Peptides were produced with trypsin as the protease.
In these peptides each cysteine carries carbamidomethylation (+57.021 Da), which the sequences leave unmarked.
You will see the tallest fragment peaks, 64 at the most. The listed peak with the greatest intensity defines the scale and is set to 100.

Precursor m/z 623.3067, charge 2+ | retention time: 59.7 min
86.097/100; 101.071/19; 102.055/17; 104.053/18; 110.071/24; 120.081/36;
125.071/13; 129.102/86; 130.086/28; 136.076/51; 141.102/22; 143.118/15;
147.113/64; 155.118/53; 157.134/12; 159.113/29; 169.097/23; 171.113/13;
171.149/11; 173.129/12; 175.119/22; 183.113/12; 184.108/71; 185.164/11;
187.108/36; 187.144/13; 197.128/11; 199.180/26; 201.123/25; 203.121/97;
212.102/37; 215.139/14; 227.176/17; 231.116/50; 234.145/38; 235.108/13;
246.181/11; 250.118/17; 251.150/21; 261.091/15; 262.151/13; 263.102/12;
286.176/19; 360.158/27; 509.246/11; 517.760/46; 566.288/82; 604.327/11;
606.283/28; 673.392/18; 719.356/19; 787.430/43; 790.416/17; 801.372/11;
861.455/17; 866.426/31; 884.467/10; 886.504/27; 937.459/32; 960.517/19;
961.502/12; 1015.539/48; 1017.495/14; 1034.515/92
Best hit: NPPAFDQLESK
Probability: 0.99
Theoretical neutral mass: 1244.6037 Da; Error: -3.9 ppm; Explained intensity: 45%; Bonds covered: 8 of 10; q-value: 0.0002; Observed mass: 1244.599 Da
Ions assigned:
86.097: immonium L/I
101.071: immonium Q
102.055: immonium E
120.081: immonium F
129.102: y1-H2O+
130.086: y1-NH3+
147.113: y1+
184.108: a2+
212.102: b2+
234.145: y2+
509.246: b5-H2O+
517.760: y9++
566.288: y10++
604.327: y5+
719.356: y6+
866.426: y7+
937.459: y8+
1017.495: y9-NH3+
1034.515: y9+